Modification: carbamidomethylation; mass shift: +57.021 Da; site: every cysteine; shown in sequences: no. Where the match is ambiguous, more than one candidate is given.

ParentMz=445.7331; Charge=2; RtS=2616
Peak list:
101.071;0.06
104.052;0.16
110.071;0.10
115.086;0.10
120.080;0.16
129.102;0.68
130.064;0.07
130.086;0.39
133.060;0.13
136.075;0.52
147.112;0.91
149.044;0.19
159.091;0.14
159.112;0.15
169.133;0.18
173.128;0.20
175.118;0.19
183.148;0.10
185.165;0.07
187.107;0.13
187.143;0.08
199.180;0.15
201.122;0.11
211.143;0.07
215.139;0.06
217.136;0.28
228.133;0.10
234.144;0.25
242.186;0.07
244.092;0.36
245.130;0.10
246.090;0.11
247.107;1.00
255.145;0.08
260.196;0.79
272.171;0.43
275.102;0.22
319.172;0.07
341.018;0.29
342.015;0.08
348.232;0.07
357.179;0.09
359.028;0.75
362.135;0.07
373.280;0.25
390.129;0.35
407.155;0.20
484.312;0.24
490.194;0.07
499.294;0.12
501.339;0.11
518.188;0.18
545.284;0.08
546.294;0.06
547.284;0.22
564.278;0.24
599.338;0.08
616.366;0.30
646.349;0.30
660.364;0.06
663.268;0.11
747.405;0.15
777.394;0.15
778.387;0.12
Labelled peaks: y_1 +K = 147.112; y_2 +L = 260.196; y_3 +L = 373.280; y_4 +Q = 501.339; y_5 +D = 616.366; b_2 +[-18.0106]-EY = 275.102; b_3 +D = 390.129; b_4 +Q = 518.188; y_1-H2O = 129.102; y_1-NH3 = 130.086; y_2-H2O = 242.186; y_4-NH3 = 484.312; y_5-NH3 = 599.338; a_2 = 247.107; a_3 = 362.135; a_4 = 490.194; internal-DQL = 357.179; internal-YDQ = 407.155; imm Q = 101.071; imm Y = 136.075
Plausible peptides:
1. [-18.0106]-EYDQLLK [medium, 75%]

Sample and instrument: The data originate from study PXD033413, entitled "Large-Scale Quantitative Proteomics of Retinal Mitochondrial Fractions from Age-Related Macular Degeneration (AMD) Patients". The specimen is from Homo sapiens. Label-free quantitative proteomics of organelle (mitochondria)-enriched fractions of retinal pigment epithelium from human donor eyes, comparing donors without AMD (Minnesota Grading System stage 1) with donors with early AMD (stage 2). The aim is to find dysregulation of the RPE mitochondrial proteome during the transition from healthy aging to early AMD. Sample details: material: retinal pigment epithelium, organelle-enriched fraction; clinical group: no AMD (Minnesota Grading System stage 1). Digested with trypsin. Instrument of acquisition: Orbitrap Fusion Lumos.